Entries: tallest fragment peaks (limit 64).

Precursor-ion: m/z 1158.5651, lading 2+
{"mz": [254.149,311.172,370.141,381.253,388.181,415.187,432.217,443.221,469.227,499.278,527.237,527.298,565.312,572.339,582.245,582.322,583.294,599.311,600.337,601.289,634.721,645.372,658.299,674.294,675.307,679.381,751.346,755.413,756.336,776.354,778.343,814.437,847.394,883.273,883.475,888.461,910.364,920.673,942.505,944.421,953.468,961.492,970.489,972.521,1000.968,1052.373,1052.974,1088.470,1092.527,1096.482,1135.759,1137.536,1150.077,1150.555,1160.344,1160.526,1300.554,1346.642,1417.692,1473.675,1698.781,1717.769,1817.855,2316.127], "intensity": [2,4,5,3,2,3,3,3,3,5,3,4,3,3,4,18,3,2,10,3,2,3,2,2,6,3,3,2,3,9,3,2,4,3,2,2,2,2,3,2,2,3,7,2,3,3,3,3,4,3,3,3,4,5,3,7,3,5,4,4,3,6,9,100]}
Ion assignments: 432.217 y3; 675.307 y5; 776.354 y6; 847.394 y7; 1346.642 y12; 1817.855 y17; 499.278 b5; 600.337 b6; 970.489 b10; 415.187 y3-NH3; 1698.781 y16-H2O; 582.322 b6-H2O; 679.381 b7-H2O; 953.468 b10-NH3; 572.339 a6; 942.505 a10; 2316.127 precursor; 388.181 internal SQAT
Peptide: VLSQATPAMAGEAELATDQQER
Estimated confidence: strong
Modified residues: none | Formula: C95H158N28O37S | Monoisotopic mass: 2315.1063 Da | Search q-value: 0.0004 | Protein match: Hsp70-binding protein 1 (Hspbp1, Q99P31)

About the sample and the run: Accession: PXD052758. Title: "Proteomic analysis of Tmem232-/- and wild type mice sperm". The sample derives from Mus musculus. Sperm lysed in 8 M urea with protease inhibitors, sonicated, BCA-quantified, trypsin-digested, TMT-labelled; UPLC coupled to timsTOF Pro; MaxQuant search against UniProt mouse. Sample conditions: material: sperm from caudal epididymis; time: 8 weeks old; multiplexed genotypes: Tmem232 knockout and wild type. Digest: trypsin. Acquisition was done on timsTOF Pro. Processing: isotope clusters collapsed and converted to charge 1; other peaks left as measured.